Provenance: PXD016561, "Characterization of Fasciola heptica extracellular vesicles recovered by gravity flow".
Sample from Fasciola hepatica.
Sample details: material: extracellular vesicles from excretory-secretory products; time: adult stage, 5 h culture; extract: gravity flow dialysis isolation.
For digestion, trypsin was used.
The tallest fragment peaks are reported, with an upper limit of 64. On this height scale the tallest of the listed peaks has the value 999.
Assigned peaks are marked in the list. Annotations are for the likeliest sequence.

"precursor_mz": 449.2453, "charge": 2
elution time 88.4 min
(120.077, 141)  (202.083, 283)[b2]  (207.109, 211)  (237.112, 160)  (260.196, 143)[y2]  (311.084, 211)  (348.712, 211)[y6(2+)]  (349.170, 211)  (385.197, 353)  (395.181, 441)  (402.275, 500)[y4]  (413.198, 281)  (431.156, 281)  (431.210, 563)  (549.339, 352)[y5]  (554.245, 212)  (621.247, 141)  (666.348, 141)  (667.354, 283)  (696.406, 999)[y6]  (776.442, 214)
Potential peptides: {"SNFFAALK": "98%"}
Modifications: none
Elemental formula: C43H64N10O11
Theoretical neutral mass: 896.4756 Da
Share of listed intensity explained: 39%
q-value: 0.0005
Organism: Fasciola hepatica
Precursor neutral mass: 896.476 Da